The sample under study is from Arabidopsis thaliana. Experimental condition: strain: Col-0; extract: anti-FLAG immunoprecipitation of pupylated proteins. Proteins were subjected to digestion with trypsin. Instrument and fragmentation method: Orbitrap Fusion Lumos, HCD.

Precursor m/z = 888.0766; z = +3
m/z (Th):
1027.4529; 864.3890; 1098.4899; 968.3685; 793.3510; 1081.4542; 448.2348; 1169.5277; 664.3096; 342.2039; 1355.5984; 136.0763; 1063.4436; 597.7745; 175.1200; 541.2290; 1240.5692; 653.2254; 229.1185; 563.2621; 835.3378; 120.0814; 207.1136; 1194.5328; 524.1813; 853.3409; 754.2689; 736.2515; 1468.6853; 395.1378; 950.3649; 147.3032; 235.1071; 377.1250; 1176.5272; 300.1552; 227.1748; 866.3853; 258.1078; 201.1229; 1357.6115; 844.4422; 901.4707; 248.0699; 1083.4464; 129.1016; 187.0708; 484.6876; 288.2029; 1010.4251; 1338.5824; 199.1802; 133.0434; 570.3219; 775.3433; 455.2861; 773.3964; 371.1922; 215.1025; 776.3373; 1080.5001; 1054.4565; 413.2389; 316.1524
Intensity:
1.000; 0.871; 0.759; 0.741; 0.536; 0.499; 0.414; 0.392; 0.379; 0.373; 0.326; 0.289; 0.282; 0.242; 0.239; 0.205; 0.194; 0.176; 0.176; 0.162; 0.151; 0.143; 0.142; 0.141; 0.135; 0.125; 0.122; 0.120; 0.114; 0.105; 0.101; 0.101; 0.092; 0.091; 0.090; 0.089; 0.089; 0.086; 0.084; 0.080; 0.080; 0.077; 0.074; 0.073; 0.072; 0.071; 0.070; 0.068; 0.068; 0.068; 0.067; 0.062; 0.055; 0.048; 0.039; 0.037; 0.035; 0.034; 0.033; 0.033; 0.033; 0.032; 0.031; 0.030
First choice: C[+57.0215]SFEETVDILLDAAAYAETDC[+57.0215]LR 99%
Error: +5.3 ppm
Share of listed intensity explained: 88%
Bonds covered: 21 of 22
Neutral mass: 2661.208 Da
Order taken from the database: C1-S2
Assignments:
mz,ion
120.08,imm. F
133.04,a1
136.08,imm. Y
175.12,y1
187.07,internal-DA
199.18,internal-IL-CO
201.12,internal-TV
207.11,internal-SF-CO
215.10,internal-VD
227.17,internal-IL
229.12,internal-DI
235.11,internal-SF
248.07,b2
258.11,internal-DAA
288.20,y2
300.16,internal-LDA
316.15,internal-TVD
342.20,internal-DIL
371.19,internal-LDAA
377.13,b3-H2O
395.14,b3
413.24,internal-LLDA
448.23,y3
455.29,internal-DILL
524.18,b4
563.26,y4
653.23,b5
664.31,y5
754.27,b6
775.34,y6-H2O
793.35,y6
835.34,b7-H2O
853.34,b7
864.39,y7
950.36,b8-H2O
968.37,b8
1010.43,y8-NH3
1027.45,y8
1063.44,b9-H2O
1081.45,b9
1098.49,y9
1169.53,y10
1176.53,b10-H2O
1194.53,b10
1240.57,y11
1355.60,y12
1468.69,y13